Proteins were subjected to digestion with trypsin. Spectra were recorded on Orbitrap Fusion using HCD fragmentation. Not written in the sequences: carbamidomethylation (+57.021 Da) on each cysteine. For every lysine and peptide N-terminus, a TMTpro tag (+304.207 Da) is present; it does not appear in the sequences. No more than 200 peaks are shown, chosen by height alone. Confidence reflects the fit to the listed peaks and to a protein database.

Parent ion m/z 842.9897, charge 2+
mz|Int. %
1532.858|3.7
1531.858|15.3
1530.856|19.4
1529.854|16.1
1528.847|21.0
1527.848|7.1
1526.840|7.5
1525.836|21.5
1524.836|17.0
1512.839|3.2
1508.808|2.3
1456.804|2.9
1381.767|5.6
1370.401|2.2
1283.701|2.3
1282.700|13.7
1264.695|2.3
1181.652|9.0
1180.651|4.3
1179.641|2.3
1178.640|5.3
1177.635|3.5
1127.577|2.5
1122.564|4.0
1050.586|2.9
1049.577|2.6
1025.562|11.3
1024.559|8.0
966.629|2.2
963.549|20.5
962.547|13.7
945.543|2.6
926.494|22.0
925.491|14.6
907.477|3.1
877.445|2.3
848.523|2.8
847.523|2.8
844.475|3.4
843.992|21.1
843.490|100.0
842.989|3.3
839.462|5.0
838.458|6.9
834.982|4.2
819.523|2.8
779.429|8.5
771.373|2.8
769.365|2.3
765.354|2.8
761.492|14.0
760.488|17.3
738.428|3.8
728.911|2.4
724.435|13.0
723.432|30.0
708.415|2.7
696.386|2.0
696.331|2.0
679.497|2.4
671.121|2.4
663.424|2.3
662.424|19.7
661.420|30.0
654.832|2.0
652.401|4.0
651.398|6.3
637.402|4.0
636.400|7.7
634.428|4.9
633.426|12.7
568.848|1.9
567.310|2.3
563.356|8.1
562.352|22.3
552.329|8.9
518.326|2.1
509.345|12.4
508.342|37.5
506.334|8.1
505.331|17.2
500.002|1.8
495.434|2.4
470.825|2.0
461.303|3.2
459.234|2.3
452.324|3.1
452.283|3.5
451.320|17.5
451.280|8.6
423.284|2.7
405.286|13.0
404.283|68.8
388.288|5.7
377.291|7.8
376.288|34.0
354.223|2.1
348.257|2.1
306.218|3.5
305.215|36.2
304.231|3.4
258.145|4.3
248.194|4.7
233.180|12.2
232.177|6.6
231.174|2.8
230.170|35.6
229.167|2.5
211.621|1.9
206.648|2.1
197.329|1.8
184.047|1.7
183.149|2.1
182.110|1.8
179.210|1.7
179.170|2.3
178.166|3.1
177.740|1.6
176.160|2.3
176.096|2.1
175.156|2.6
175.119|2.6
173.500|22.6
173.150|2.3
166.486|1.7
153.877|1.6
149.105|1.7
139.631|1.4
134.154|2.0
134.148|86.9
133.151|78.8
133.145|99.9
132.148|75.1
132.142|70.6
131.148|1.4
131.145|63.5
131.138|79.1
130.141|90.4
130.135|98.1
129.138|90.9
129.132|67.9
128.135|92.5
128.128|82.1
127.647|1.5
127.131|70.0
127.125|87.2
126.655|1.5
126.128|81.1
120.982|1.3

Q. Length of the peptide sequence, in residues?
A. Residues: 11.

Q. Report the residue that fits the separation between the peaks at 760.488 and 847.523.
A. The observed gap, 87.035, agrees with the residue mass of serine (S), 87.032.

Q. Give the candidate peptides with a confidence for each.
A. VTGVVSDSQGK
Confidence: 0.99

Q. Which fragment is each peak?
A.
- tag reporter, 133.145
- tag reporter, 130.135
- tag reporter, 128.135
- tag reporter, 129.138
- tag reporter, 130.141
- tag reporter, 127.125
- tag reporter, 134.148
- tag reporter, 128.128
- tag reporter, 126.128
- tag reporter, 131.138
- tag reporter, 133.151
- tag reporter, 132.148
- tag reporter, 132.142
- tag reporter, 127.131
- b1, 404.283
- tag reporter, 129.132
- tag reporter, 131.145
- y2, 508.342
- tag ion, 305.215
- a1, 376.288
- b4, 661.420
- y4, 723.432
- b3, 562.352
- b4 13C, 662.424
- y1, 451.320
- b5, 760.488
- b2, 505.331
- y6, 925.491
- b5 13C, 761.492
- b7, 962.547
- b1 13C, 405.286
- y4 13C, 724.435
- a4, 633.426
- y2 13C, 509.345
- b2 13C, 506.334
- b3 13C, 563.356
- y7, 1024.559
- a1 13C, 377.291
- y3, 636.400
- y5, 838.458
- y5 13C, 839.462
- a4 13C, 634.428
- y9, 1180.651
- int TGV, 258.145
- y3 13C, 637.402
- tag ion 13C, 306.218
- b9, 1177.635
- precursor^2+, 842.989
- y1 13C, 452.324
- y6-H2O, 907.477
- b8 13C, 1050.586
- a6, 819.523
- b6 13C, 848.523
- b6, 847.523
- b8, 1049.577
- b4 13C2, 663.424
- tag reporter, 134.154
- tag reporter, 131.148

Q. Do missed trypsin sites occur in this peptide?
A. No missed sites.